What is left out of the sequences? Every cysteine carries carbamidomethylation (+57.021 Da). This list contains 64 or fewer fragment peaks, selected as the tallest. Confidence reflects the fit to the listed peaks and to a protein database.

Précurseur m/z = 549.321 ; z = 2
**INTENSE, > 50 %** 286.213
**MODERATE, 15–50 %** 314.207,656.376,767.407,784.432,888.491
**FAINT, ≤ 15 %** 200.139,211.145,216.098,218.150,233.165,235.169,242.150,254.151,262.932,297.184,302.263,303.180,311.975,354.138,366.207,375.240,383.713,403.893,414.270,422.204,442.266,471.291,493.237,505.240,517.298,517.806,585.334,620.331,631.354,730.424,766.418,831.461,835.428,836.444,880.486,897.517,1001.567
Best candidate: K(lac)LQANGPVAK, probability 0.75 or other, probability 0.25
Measured neutral mass: 1096.627 Da
Fragment assignments:
  218.150 y2
  414.270 y4
  471.291 y5
  585.334 y6
  656.376 y7
  784.432 y8
  897.517 y9
  314.207 b2
  442.266 b3
  880.486 b8
  200.139 y2-H2O
  767.407 y8-NH3
  297.184 b2-NH3
  286.213 a2
  242.150 internal LQ
  254.151 internal GPV

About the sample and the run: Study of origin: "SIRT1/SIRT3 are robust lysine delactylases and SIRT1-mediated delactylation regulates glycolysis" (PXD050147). Organism: Homo sapiens. Sample details: strain: HepG2; material: cells; health: hepatoblastoma; genotype: SIRT1 knockout; extract: lysine lactylation peptide enrichment (pan anti-Kla). The digestion used trypsin. Fragmentation was carried out by HCD, with Q Exactive HF as the instrument.